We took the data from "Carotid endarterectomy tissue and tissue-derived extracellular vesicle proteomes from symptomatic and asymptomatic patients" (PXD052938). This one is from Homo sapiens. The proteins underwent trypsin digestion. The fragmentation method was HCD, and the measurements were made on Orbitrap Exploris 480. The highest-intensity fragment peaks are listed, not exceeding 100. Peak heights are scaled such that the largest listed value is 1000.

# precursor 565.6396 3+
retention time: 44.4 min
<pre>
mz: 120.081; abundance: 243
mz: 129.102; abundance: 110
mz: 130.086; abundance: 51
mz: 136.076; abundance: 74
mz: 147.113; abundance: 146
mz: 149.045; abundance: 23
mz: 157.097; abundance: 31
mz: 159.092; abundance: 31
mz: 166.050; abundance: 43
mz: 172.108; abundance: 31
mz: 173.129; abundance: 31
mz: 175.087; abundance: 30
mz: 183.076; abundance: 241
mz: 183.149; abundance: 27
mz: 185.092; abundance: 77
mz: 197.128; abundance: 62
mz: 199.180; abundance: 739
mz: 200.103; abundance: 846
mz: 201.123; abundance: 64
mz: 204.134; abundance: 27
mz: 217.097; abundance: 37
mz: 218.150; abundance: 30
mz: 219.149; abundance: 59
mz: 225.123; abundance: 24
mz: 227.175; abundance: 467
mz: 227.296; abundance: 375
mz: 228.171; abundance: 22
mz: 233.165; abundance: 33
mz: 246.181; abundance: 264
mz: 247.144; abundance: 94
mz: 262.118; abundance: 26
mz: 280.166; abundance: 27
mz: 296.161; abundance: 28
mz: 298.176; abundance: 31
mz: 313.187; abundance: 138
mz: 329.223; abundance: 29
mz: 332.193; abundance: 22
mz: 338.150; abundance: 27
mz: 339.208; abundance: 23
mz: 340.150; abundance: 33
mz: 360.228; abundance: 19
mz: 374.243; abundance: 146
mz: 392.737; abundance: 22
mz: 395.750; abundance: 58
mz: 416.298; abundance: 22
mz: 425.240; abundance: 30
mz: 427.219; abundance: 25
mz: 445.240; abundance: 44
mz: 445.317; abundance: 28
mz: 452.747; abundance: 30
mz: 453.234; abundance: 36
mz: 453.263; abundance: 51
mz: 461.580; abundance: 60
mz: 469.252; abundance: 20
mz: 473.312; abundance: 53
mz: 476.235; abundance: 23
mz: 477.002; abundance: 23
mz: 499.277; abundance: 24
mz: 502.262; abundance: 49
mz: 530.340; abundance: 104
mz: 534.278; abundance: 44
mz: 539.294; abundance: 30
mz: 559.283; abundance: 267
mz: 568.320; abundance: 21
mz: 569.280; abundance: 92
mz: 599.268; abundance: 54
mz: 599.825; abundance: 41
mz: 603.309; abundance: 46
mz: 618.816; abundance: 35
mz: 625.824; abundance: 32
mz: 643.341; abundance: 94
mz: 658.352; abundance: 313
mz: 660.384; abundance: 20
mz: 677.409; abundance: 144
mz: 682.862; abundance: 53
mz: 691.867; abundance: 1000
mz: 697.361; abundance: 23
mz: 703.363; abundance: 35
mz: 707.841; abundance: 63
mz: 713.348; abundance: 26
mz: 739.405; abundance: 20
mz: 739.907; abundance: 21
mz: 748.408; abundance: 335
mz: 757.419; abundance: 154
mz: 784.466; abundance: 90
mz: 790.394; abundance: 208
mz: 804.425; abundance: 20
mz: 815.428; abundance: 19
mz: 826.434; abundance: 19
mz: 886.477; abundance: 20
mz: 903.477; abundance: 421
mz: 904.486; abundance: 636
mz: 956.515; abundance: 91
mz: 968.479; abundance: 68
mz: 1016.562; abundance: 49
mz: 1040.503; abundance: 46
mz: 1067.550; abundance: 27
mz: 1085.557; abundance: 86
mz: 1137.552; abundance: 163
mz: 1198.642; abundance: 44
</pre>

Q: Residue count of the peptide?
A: The peptide is 16 residues long.

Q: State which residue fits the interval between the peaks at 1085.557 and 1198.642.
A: The step is 113.085; leucine or isoleucine (L/I) has residue mass 113.084 and matches it.

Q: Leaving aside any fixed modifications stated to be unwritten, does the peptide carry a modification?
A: Nope.

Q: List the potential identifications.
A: AQLPSLEGDLRGPDVK
Assignment confidence: confident, 99%

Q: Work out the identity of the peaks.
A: y1 at 147.113, y2 at 246.181, y7 at 784.466, y7²⁺ at 392.737, y9 at 956.515, y10 at 1085.557, y11 at 1198.642, y11²⁺ at 599.825, y12²⁺ at 643.341, y13²⁺ at 691.867, y13³⁺ at 461.580, y14²⁺ at 748.408, y14³⁺ at 499.277, b2 at 200.103, b3 at 313.187, b7 at 739.405, y1-H2O at 129.102, y1-NH3 at 130.086, y2-H2O at 228.171, y10-H2O at 1067.550, y10-H2O²⁺ at 534.278, y13-H2O²⁺ at 682.862, b2-NH3 at 183.076, b3-NH3 at 296.161, a2 at 172.108, int. LPS-H2O at 280.166, int. LPS at 298.176, int. PSLE at 427.219, int. PSLEGD at 599.268